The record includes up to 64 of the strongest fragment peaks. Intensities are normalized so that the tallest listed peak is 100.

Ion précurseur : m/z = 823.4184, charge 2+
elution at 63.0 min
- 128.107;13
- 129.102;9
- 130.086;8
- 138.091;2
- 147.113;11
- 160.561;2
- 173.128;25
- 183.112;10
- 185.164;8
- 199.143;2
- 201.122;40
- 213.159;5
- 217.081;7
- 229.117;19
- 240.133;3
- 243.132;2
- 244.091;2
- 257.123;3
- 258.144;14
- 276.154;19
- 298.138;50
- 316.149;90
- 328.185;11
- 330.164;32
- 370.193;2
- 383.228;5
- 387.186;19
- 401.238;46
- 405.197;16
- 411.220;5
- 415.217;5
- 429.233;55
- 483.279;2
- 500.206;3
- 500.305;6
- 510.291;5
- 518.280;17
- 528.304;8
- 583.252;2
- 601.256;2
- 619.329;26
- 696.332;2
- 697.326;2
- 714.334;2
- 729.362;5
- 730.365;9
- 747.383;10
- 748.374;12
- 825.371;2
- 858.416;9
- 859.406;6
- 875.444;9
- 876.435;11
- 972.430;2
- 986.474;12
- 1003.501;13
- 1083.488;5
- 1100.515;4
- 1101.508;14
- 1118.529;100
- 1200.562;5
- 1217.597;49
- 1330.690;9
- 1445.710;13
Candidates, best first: {"VTDLVN(deam)QQQTLEEK": "secure, 98%"}
PTMs: deamidation on N6 | Formula: C69H116N18O28 | Calculated mass: 1644.8206 Da | Precursor mass error: +1.0 ppm | Explained intensity: 90% | Source protein: Outer dense fiber protein 2 (ODF2, Q5BJF6) | Organism: Homo sapiens | Precursor neutral mass: 1644.822 Da
Peak assignments: y9 (1118.529), b3 (316.149), b4 (429.233), b3-H2O (298.138), y10 (1217.597), a4 (401.238), b2 (201.122), internal-TDL (330.164), y5 (619.329), a2 (173.128), internal-DL (229.117), y3-H2O (387.186), y2 (276.154), y4 (518.280), y3 (405.197), y9-NH3 (1101.508), y2-H2O (258.144), y8 (1003.501), y12 (1445.710), y8-NH3 (986.474), y1 (147.113), internal-DLV (328.185), y6 (747.383), b2-H2O (183.112), y6-NH3 (730.365), y7-NH3 (858.416), y1-H2O (129.102), y7 (875.444), y11 (1330.690), y1-NH3 (130.086), internal-LV-CO (185.164), b5 (528.304), internal-TD (217.081), a5 (500.305), b4-H2O (411.220), y10-NH3 (1200.562), internal-LV (213.159), b5-H2O (510.291), y9-H2O (1100.515), internal-QQ (257.123), internal-N(deam)QQQ (500.206), internal-LE (243.132), internal-N(deam)Q (244.091)

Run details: The sample analysed here came from Homo sapiens. Sample details: material: ejaculated spermatozoa. Protein cleavage by trypsin. The experiment used HCD for fragmentation.